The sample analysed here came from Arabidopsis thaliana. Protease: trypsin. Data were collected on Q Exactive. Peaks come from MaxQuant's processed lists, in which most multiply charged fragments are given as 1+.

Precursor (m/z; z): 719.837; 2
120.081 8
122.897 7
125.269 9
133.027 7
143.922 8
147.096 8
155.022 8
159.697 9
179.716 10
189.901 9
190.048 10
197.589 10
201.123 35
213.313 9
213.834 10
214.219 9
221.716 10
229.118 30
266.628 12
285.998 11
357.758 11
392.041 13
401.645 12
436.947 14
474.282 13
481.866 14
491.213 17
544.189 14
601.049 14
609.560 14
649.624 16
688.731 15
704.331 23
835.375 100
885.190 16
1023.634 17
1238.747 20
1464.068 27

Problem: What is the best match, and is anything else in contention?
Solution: DLFDIMDDWLR - confident

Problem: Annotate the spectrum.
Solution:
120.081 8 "imm. F"
122.897 7 "n/a"
125.269 9 "n/a"
133.027 7 "n/a"
143.922 8 "n/a"
147.096 8 "n/a"
155.022 8 "n/a"
159.697 9 "n/a"
179.716 10 "n/a"
189.901 9 "n/a"
190.048 10 "n/a"
197.589 10 "n/a"
201.123 35 "a2"
213.313 9 "n/a"
213.834 10 "n/a"
214.219 9 "n/a"
221.716 10 "n/a"
229.118 30 "b2"
266.628 12 "n/a"
285.998 11 "n/a"
357.758 11 "n/a"
392.041 13 "n/a"
401.645 12 "n/a"
436.947 14 "n/a"
474.282 13 "y3"
481.866 14 "n/a"
491.213 17 "b4"
544.189 14 "n/a"
601.049 14 "n/a"
609.560 14 "n/a"
649.624 16 "n/a"
688.731 15 "n/a"
704.331 23 "y5"
835.375 100 "y6"
885.190 16 "n/a"
1023.634 17 "n/a"
1238.747 20 "n/a"
1464.068 27 "n/a"

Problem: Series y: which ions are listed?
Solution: y3, y5 and y6.

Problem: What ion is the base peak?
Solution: m/z: 835.375 | Ion: y6 | Description: the last 6 residues (MDDWLR), charge 1+